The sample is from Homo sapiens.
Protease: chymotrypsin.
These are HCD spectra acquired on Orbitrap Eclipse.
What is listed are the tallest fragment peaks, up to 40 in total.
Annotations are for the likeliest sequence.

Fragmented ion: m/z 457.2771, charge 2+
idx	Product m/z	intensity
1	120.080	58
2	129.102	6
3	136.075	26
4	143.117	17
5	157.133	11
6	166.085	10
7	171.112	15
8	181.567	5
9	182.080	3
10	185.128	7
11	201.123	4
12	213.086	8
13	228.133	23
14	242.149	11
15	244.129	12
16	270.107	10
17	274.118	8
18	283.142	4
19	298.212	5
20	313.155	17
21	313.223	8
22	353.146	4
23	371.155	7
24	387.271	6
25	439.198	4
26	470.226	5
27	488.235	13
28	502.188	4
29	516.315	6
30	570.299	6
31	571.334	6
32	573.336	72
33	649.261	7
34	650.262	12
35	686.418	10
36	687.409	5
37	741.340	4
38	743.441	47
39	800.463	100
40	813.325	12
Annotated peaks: 387.271 is y3+ +RVL, 516.315 is y4+ +E, 573.336 is y5+ +G, 686.418 is y6+ +L, 743.441 is y7+ +G, 800.463 is y8+ +G, 171.112 is b2+ +LG, 228.133 is b3+ +G, 143.117 is a2+
Best hit: LGGLGERVL, probability 99%
Modified residues: none; Chemical formula: C40H72N12O12; Theoretical neutral mass: 912.5393 Da; Precursor error: +0.4 ppm; Bond coverage: 6 of 8